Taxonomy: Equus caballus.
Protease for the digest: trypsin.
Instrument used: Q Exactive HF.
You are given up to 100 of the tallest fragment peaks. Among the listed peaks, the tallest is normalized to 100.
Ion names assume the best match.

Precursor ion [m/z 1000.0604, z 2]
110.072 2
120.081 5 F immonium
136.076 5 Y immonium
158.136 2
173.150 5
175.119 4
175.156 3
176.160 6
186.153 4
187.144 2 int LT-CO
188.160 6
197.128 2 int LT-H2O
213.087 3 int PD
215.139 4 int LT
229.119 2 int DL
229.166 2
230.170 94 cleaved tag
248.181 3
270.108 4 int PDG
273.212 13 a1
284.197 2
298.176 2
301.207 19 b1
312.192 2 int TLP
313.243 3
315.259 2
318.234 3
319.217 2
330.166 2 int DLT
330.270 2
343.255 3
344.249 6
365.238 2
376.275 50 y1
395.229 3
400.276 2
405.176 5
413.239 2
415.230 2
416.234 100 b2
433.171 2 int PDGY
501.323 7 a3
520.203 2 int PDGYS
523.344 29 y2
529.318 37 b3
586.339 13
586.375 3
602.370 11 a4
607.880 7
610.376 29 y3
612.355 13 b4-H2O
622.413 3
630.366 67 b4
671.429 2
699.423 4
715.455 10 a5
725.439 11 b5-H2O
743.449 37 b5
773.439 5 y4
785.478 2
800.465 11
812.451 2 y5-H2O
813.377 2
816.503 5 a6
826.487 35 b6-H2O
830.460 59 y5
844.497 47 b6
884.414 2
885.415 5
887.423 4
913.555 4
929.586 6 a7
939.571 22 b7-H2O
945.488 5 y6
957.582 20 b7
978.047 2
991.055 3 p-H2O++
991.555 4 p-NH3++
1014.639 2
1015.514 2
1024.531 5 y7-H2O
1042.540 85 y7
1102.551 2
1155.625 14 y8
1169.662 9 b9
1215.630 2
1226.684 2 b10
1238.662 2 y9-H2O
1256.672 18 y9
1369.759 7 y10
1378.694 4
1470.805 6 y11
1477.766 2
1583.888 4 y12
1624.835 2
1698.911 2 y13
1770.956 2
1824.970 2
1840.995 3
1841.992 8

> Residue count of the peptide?
Peptide length = 14 residues.

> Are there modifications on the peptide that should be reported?
Yes, this peptide carries a TMT 6/10/11-plex tag on the N-terminus and a TMT 6/10/11-plex tag on K14.

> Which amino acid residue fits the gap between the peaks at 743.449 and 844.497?
The residue matching the gap of 101.048 is threonine (T), residue mass 101.048.

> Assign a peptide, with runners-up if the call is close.
1) [TMT6plex]-ADLTITLPDGYSFK[TMT6plex]	99%

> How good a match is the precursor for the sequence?
Theoretical m/z = 1000.0612, thus error = -0.8 ppm.